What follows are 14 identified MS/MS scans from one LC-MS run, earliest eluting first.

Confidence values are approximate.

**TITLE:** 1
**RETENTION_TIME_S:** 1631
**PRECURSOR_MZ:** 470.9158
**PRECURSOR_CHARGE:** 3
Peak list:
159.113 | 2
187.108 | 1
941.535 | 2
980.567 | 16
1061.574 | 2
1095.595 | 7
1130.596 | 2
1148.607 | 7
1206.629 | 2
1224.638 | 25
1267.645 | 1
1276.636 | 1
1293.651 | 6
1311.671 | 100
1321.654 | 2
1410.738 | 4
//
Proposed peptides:
* VSEDTRKGTVRY	highly likely, 90%
Fragment assignments:
1311.671  y11
1224.638  y10
980.567  y8
1095.595  y9
1293.651  y11-H2O
1410.738  prec
1206.629  y10-H2O
159.113  a2
187.108  b2

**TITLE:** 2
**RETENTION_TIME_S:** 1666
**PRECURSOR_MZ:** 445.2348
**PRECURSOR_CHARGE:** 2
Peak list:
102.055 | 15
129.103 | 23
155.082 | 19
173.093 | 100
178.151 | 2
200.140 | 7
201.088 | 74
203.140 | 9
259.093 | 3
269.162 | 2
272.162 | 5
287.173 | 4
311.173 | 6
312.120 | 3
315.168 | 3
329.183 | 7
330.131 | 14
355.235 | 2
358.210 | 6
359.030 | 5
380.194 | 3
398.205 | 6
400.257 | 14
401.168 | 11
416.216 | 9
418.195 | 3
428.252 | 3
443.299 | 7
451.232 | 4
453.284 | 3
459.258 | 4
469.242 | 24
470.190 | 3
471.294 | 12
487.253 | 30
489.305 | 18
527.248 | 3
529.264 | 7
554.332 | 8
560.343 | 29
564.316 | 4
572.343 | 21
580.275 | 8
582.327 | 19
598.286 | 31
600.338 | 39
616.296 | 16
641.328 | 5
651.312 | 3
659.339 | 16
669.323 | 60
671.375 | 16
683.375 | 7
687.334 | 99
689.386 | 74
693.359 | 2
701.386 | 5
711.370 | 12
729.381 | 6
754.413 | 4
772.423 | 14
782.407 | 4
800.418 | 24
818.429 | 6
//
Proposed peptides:
* AEEAKSAIA	almost certain, 99%
Fragment assignments:
173.093  a2
687.334  b7
201.088  b2
689.386  y7
669.323  b7-H2O
598.286  b6-H2O
560.343  y6
800.418  b8
489.305  y5
671.375  y7-H2O
616.296  b6
659.339  a7
102.055  imm E
400.257  internal KSAI
772.423  a8
330.131  b3
471.294  y5-H2O
401.168  b4
203.140  y2
416.216  internal EAKS
200.140  internal AK
529.264  b5
329.183  internal EAK
311.173  internal EAK-H2O
358.210  internal AKSA
818.429  y8
272.162  y6-NH3^2
782.407  b8-H2O
287.173  internal AKS
259.093  internal EE
312.120  b3-H2O
269.162  internal AKS-H2O

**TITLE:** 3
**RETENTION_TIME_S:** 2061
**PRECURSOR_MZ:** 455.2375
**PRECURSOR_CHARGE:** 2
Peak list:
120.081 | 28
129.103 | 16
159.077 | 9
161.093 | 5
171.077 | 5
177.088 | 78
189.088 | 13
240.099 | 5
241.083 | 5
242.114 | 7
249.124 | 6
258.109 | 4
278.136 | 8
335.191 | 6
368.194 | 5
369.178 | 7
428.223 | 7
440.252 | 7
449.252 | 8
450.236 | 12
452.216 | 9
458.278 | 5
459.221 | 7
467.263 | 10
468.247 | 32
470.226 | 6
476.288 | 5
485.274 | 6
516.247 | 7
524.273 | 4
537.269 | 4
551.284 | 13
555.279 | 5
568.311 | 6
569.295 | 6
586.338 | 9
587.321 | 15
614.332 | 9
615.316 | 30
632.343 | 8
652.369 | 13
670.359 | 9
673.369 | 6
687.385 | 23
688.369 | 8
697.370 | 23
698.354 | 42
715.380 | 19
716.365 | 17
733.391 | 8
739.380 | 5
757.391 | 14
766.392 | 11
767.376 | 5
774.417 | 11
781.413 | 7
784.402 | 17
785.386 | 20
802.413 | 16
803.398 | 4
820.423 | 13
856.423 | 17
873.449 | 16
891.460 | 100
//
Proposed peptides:
* QEKVFTSA	almost certain, 99%
Fragment assignments:
177.088  y2
468.247  b4-NH3
615.316  b5-NH3
120.081  imm F
715.380  b6-H2O
716.365  b6-NH3
802.413  b7-H2O
820.423  b7
189.088  internal TS
652.369  y6
467.263  b4-H2O
614.332  b5-H2O
159.077  y2-H2O
632.343  b5
733.391  b6
278.136  y3
369.178  b3-NH3
781.413  y7
249.124  internal FT
485.274  b4
241.083  b2-NH3
368.194  b3-H2O
161.093  internal TS-CO
240.099  b2-H2O
476.288  internal KVFT
171.077  internal TS-H2O
803.398  b7-NH3
524.273  y5
258.109  b2

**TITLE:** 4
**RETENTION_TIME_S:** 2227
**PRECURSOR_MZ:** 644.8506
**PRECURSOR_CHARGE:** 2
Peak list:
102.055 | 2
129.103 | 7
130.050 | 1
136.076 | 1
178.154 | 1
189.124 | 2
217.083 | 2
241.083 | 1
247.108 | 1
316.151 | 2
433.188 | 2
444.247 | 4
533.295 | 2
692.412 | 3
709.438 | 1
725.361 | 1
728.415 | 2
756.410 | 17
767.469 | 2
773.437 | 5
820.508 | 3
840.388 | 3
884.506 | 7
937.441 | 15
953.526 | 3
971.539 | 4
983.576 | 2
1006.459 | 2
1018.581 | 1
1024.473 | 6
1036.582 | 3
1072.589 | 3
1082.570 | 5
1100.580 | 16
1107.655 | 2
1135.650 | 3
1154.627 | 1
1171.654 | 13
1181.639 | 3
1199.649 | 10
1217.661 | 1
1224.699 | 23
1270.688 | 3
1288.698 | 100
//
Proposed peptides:
* REM[Oxidation]PLLKSEVA	almost certain, 99%
Fragment assignments:
1288.698  prec
756.410  b6
1100.580  b9
1171.654  a10
1199.649  b10
884.506  b7
1082.570  b9-H2O
444.247  internal KSEV
971.539  b8
820.508  b7-CH4SO
692.412  b6-CH4SO
1181.639  b10-H2O
1135.650  b10-CH4SO
1036.582  b9-CH4SO
953.526  b8-H2O
1072.589  a9
433.188  b3
316.151  internal SEV
728.415  a6
533.295  y5
102.055  imm E
189.124  y2

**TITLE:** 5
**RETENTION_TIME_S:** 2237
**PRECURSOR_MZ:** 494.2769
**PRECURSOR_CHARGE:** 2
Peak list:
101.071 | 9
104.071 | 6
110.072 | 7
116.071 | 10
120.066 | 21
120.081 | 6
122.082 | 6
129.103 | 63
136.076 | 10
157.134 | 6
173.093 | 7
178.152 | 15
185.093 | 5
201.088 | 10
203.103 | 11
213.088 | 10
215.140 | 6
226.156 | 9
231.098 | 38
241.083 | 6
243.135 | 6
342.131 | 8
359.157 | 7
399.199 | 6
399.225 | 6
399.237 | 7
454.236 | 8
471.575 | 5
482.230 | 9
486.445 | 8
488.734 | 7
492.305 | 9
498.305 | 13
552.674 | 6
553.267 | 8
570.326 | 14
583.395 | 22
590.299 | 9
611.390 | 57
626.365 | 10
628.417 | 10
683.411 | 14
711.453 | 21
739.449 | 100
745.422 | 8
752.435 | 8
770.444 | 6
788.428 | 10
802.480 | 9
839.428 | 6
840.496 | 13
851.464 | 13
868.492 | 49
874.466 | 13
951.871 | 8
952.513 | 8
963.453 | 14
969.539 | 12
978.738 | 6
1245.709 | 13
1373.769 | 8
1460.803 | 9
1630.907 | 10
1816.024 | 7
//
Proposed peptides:
* IERVIQET	almost certain, 99%
Fragment assignments:
739.449  b6
611.390  b5
868.492  b7
231.098  y2-H2O
583.395  a5
120.066  y1
711.453  a6
498.305  b4
874.466  y7
851.464  b7-NH3
840.496  a7
101.071  imm Q
745.422  y6
399.237  b3
359.157  y3-H2O
215.140  a2
243.135  b2

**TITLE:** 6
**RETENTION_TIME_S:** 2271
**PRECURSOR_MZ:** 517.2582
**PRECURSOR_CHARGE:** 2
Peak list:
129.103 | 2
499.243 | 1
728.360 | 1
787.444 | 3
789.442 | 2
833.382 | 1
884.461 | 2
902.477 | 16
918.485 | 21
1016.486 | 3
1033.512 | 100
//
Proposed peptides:
* DEREVVRM	almost certain, 99%
Fragment assignments:
1033.512  prec
918.485  y7
789.442  y6
884.461  b7
728.360  b6

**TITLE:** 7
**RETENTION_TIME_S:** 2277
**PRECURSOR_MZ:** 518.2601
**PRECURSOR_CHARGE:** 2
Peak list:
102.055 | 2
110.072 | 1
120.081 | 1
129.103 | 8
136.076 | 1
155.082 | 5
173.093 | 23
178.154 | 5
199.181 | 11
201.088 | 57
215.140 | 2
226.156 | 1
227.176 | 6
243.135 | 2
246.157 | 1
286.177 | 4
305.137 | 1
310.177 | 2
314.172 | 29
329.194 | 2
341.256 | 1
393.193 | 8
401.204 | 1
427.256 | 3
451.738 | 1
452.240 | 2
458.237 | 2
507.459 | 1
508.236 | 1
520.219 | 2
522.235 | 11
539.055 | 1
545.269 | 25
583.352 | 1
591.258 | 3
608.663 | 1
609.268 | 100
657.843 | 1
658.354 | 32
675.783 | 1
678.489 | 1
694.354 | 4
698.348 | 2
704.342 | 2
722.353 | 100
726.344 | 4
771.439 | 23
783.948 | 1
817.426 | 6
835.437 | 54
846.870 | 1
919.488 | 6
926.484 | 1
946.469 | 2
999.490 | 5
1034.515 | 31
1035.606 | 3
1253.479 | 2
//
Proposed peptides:
* AEILSEM[Oxidation]RA	almost certain, 99%
Fragment assignments:
609.268  y5
722.353  y6
201.088  b2
835.437  y7
658.354  y6-CH4SO
314.172  b3
545.269  y5-CH4SO
771.439  y7-CH4SO
173.093  a2
522.235  y4
199.181  internal IL-CO
393.193  y3
817.426  y7-H2O
227.176  internal IL
286.177  a3
427.256  b4
591.258  y5-H2O
458.237  y4-CH4SO
946.469  b8
704.342  y6-H2O
102.055  imm E
215.140  internal EI-CO
520.219  internal SEM[Oxidation]R
329.194  y3-CH4SO
243.135  internal EI
305.137  y5^2
246.157  y2

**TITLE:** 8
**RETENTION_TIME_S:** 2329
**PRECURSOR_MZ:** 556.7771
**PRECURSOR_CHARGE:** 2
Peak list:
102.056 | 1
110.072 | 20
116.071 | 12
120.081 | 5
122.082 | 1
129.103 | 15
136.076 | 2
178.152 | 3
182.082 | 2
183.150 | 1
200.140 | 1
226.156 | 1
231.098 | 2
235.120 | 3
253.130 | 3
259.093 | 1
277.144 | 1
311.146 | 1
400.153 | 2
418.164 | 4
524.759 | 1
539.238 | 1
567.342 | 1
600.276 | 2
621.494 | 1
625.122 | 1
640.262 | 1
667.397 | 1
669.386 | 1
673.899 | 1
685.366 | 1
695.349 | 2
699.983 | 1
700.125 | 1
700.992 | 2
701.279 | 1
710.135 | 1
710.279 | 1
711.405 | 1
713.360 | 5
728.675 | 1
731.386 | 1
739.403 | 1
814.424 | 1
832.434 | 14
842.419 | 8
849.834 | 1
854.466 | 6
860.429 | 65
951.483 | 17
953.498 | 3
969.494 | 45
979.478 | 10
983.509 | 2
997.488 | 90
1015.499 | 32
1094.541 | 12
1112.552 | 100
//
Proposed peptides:
* EENARLFHP	almost certain, 99%
Fragment assignments:
1112.552  prec
997.488  b8
860.429  b7
969.494  a8
110.072  imm H
832.434  a7
116.071  y1
979.478  b8-H2O
842.419  b7-H2O
854.466  y7
713.360  b6
120.081  imm F
235.120  y2-H2O
253.130  y2
983.509  y8
600.276  b5
231.098  a2
695.349  b6-H2O
259.093  b2
102.056  a1
685.366  a6
669.386  y5

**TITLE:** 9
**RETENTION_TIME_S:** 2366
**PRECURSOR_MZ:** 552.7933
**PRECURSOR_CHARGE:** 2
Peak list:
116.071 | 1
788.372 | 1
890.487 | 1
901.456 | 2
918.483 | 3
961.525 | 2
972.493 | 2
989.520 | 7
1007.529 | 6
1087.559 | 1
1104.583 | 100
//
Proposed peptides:
* RERESFLAP	highly likely, 90%
Fragment assignments:
1104.583  prec
989.520  b8
918.483  b7
972.493  b8-NH3
961.525  a8
901.456  b7-NH3
890.487  a7
788.372  b6-NH3
116.071  y1

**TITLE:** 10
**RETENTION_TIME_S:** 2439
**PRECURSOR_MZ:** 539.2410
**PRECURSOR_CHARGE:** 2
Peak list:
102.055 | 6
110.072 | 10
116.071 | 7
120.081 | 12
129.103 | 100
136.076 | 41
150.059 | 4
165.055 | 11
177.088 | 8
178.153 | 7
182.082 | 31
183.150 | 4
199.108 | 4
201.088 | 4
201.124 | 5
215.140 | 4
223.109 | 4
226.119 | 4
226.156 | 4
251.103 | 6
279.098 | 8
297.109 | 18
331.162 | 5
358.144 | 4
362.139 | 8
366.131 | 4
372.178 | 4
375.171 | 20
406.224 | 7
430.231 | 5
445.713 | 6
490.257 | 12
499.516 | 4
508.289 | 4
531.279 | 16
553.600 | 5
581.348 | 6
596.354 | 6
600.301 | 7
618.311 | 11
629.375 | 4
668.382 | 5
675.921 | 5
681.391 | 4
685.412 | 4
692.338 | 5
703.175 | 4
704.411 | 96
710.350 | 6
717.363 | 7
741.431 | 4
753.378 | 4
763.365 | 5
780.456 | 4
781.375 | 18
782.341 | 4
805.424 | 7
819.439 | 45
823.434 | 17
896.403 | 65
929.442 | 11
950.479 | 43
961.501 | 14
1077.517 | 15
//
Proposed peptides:
* KSDVTSYDY	almost certain, 99%
Fragment assignments:
896.403  b8
136.076  imm Y
182.082  y1
781.375  b7
297.109  y2
531.279  b5
618.311  b6
279.098  y2-H2O
600.301  b6-H2O
430.231  b4
763.365  b7-H2O
331.162  b3
366.131  internal SYD
753.378  a7
199.108  b2-NH3
Likely also present: KMDPVAYRV [z=2] - b3 375.171, y4 508.289, y6 704.411, y7 819.439, y8 950.479, b8 961.501

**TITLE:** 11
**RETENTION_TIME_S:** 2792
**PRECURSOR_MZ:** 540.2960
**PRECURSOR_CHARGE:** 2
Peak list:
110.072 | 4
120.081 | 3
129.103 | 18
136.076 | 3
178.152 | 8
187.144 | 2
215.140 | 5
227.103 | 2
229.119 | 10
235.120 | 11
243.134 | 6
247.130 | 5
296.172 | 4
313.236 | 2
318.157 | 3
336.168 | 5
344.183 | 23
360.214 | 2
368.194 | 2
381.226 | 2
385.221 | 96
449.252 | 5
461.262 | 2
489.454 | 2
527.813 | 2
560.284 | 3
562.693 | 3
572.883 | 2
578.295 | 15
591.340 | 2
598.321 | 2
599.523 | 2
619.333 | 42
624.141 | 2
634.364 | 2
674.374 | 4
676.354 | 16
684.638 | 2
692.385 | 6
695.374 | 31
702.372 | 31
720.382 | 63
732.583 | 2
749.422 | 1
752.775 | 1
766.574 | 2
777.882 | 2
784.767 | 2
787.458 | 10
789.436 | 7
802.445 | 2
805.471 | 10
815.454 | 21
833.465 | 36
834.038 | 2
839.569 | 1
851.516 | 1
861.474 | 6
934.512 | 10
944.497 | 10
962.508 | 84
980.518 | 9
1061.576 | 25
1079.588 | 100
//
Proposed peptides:
* RLDPHTLEV	almost certain, 99%
Fragment assignments:
1079.588  prec
385.221  b3
962.508  b8
720.382  b6
619.333  b5
833.465  b7
702.372  b6-H2O
695.374  y6
344.183  internal TLE
815.454  b7-H2O
578.295  internal PHTLE
235.120  internal PH
805.471  a7
229.119  y2-H2O
944.497  b8-H2O
934.512  a8
243.134  internal LE
692.385  a6
336.168  internal PHT
247.130  y2
215.140  internal TL
449.252  internal PHTL
110.072  imm H
318.157  internal PHT-H2O
360.214  y3
187.144  internal TL-CO
598.321  y5
591.340  a5
368.194  b3-NH3
461.262  y4

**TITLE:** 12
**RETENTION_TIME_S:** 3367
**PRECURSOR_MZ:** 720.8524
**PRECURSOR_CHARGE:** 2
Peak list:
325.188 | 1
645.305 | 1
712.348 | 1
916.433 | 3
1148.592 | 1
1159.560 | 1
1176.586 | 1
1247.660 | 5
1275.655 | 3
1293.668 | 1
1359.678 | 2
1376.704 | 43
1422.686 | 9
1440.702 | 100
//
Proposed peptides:
* RMLEDRDLFVM[Oxidation]	highly likely, 90%
Fragment assignments:
1440.702  prec
1247.660  a10
1275.655  b10
916.433  b7
1148.592  a9
645.305  b5
1159.560  b9-NH3
1176.586  b9
712.348  prec-NH3^2

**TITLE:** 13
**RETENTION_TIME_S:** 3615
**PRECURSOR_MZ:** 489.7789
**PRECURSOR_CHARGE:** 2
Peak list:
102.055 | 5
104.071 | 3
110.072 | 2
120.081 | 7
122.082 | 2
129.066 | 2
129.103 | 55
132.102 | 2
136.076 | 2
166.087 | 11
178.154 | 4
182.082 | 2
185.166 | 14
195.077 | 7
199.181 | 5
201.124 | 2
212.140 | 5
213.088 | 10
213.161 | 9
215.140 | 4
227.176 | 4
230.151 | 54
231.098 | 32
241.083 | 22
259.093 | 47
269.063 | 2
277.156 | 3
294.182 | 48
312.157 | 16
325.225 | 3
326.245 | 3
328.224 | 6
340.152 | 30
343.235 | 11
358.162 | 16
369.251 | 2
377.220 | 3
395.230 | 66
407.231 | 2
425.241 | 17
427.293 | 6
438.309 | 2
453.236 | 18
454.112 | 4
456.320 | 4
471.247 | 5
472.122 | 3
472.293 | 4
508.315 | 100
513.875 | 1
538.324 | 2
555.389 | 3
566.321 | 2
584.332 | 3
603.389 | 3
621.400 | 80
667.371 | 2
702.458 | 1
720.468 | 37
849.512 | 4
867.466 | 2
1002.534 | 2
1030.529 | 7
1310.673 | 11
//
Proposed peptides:
* EEVLLTFK	almost certain, 99%
Fragment assignments:
508.315  y4
621.400  y5
395.230  y3
129.103  y1-H2O
294.182  y2
259.093  b2
720.468  y6
231.098  a2
340.152  b3-H2O
241.083  b2-H2O
453.236  b4-H2O
358.162  b3
185.166  internal VL-CO
213.161  internal VL
120.081  imm F
427.293  internal VLLT
328.224  internal LLT
102.055  a1
471.247  b4
199.181  internal LL-CO
227.176  internal LL
215.140  internal LT
849.512  y7
326.245  internal VLL
277.156  y2-NH3
603.389  y5-H2O
377.220  y3-H2O
584.332  b5
566.321  b5-H2O
667.371  b6-H2O
702.458  y6-H2O

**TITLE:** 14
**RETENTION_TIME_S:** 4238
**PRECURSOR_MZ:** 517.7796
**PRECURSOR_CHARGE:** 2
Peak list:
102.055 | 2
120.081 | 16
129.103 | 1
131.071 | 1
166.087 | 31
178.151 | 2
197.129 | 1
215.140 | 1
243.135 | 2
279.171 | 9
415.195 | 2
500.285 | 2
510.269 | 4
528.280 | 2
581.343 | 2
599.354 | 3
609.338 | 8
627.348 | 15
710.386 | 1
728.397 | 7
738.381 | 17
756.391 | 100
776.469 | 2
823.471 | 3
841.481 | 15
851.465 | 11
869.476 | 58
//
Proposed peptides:
* EERIVELF	almost certain, 99%
Fragment assignments:
756.391  b6
869.476  b7
166.087  y1
738.381  b6-H2O
120.081  imm F
841.481  a7
627.348  b5
851.465  b7-H2O
279.171  y2
609.338  b5-H2O
728.397  a6
510.269  b4-H2O
599.354  a5
528.280  b4
243.135  internal EL
415.195  b3
102.055  a1
500.285  a4
776.469  y6
215.140  internal EL-CO

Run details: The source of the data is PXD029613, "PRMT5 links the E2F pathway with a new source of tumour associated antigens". Source organism: Homo sapiens. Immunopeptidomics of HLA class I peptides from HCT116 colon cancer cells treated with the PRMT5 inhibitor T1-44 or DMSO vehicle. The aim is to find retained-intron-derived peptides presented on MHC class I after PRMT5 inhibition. HLA class I complexes immunoprecipitated with W6/32 antibody, eluted with acetic acid, peptides separated on ProSwift RP-1S into two pooled fractions (even/odd), label-free, Orbitrap Fusion Lumos. Measurement was carried out with no protease digestion. Note that the instrument was Orbitrap Fusion Lumos.